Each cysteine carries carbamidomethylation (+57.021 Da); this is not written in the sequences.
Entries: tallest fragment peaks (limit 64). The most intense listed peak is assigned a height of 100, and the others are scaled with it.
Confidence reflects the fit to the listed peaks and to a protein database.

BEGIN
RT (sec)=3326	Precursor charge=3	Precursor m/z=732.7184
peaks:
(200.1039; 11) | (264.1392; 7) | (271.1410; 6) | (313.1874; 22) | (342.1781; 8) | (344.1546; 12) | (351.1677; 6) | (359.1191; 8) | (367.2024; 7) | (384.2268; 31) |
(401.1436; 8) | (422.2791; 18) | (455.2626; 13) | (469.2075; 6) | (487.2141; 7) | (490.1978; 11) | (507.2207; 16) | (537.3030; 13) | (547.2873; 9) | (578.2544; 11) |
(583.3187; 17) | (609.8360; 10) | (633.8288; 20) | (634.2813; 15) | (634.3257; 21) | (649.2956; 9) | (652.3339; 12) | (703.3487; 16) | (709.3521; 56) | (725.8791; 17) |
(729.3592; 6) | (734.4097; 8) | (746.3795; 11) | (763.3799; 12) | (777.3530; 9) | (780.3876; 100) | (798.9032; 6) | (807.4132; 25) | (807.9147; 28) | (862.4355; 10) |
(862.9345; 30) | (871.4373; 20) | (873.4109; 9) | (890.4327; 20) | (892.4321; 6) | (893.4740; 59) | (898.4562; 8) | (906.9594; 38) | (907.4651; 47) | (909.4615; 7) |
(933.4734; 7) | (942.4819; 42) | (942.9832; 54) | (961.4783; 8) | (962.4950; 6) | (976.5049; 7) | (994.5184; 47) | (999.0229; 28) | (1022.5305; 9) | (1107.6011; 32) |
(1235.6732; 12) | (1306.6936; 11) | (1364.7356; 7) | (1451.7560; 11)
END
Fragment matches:
| m/z | ion |
|---|---|
| 200.1039 | b2 |
| 271.1410 | int AAQ |
| 313.1874 | b3 |
| 344.1546 | int SGAQ |
| 367.2024 | b4-NH3 |
| 384.2268 | b4 |
| 422.2791 | y3 |
| 455.2626 | b5 |
| 537.3030 | y4 |
| 583.3187 | b6 |
| 725.8791 | y14++ |
| 729.3592 | b7-NH3 |
| 746.3795 | b7 |
| 798.9032 | y15-NH3++ |
| 807.4132 | y15++ |
| 807.9147 | y15++ isotope |
| 862.4355 | y16-H2O++ |
| 862.9345 | y16-NH3++ |
| 871.4373 | y16++ |
| 873.4109 | b9-NH3 |
| 890.4327 | b9 |
| 893.4740 | y8 |
| 898.4562 | y17-NH3++ |
| 906.9594 | y17++ |
| 907.4651 | y17++ isotope |
| 933.4734 | y18-H2O++ |
| 942.4819 | y18++ |
| 942.9832 | b19-H2O++ |
| 961.4783 | b10 |
| 976.5049 | y9-H2O |
| 994.5184 | y9 |
| 999.0229 | y19++ |
| 1107.6011 | y10 |
| 1235.6732 | y11 |
| 1306.6936 | y12 |
Proposed sequence: AQIAAQYSGAQLTVAGEDKFK
Assignment confidence: 99%
Close rivals: n/a
Chemical formula: C97H154N26O32; Theoretical neutral mass: 2195.1222 Da; Precursor error: +5.1 ppm; Intensity explained: 63%; Cleavages seen: 13 of 20; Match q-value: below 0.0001; Precursor neutral mass: 2195.133 Da; Order not fixed by the main ion series: A1-Q2, S8-G9, V14-E17, K19-K21

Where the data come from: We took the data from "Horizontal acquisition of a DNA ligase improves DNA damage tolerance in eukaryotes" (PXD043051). Species sampled: Adineta vaga. Recorded for this sample: material: whole animal soluble protein extract. Proteins were digested with trypsin. Acquired on timsTOF Pro.